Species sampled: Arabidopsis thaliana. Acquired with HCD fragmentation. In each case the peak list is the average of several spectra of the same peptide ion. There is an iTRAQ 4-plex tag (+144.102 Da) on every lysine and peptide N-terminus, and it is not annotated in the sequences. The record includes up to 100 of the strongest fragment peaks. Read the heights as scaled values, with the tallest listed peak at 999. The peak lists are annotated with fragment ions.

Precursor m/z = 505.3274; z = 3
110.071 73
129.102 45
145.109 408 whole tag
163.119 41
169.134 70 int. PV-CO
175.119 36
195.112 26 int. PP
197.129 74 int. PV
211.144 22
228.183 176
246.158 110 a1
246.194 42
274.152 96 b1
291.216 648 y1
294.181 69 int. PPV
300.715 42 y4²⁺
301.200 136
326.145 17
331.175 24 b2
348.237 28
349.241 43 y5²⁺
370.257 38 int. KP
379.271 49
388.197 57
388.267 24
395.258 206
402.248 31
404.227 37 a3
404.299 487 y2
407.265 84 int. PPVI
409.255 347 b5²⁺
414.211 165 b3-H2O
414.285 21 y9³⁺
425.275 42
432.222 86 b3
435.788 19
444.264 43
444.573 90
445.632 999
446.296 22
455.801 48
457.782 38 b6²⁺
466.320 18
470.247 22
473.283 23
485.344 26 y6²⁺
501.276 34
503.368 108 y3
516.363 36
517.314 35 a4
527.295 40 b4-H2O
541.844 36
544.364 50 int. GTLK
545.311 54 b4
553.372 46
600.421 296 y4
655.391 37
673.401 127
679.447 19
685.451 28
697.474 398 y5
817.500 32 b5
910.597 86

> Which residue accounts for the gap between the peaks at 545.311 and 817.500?
Observed difference: 272.189. Matching residue: lysine (K) with an iTRAQ 4-plex tag. Residue mass: 272.197.

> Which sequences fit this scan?
EGTLKPPVIK
Match confidence: 99%